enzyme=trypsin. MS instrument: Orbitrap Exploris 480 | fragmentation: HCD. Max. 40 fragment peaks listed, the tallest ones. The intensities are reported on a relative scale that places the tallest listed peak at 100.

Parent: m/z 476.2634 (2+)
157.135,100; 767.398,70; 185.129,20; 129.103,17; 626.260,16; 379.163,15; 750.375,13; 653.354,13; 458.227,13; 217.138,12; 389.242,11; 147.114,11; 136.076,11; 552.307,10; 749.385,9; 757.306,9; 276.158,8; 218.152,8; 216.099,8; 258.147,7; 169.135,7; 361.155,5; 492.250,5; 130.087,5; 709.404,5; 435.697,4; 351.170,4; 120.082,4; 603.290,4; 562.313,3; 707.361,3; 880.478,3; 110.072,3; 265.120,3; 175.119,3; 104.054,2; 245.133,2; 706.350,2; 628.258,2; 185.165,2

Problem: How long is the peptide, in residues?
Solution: Its length is 8 residues.

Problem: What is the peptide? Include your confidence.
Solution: AINTYIEK (0.99)

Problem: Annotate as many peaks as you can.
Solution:
y1: 147.114
y2: 276.158
y3: 389.242
y4: 552.307
y5: 653.354
y6: 767.398
y7: 880.478
b2: 185.129
y1-18: 129.103
y1-17: 130.087
y2-18: 258.147
y6-18: 749.385
y6-17: 750.375
a2: 157.135
int(NT): 216.099
int(TY): 265.120
int(NTY-18): 361.155
int(NTY): 379.163
int(INTY): 492.250
imm(Y): 136.076

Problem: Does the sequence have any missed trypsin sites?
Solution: No missed sites.

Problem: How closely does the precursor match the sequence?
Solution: Calculated m/z 476.2609 implies an error of +5.2 ppm.